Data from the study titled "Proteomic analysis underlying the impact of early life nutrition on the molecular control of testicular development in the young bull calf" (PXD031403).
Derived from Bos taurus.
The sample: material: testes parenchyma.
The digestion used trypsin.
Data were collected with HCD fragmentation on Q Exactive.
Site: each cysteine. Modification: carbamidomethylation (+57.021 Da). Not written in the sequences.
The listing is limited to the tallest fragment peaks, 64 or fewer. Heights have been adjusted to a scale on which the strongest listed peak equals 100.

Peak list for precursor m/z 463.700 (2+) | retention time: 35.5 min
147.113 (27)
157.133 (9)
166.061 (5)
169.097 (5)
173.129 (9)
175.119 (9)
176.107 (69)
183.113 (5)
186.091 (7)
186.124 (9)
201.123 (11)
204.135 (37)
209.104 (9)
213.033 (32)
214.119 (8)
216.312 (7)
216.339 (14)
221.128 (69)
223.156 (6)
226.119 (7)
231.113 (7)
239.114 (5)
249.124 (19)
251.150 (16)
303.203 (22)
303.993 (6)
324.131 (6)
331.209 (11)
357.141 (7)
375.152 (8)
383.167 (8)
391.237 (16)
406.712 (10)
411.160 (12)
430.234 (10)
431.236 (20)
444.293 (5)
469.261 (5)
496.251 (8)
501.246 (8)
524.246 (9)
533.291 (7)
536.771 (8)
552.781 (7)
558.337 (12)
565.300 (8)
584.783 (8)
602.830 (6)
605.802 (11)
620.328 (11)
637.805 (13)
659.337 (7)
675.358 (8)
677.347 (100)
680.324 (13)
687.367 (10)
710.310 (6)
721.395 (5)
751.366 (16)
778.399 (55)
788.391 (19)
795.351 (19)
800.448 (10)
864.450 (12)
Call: MDSSDPFK, 90%
Modifications: none
Intensity explained: 8%
Cleavages seen: 4 of 7
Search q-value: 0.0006
From protein: Epidermal growth factor receptor pathway substrate 15 (EPS15, A0A3Q1NM87)
Residues: 829-836
Species: Bos taurus
Precursor neutral mass: 925.385 Da
Residues the ladder does not order: S3-D5, P6-F7
What each peak is: 147.113 = y1, 795.351 = y7, 391.237 = y3, 680.324 = y6
Probably co-isolated: ISDAHLADTM(ox)IGK (3+), giving 201.123 = b2, 204.135 = y2, 524.246 = b5, 565.300 = y5, 751.366 = y7, 864.450 = y8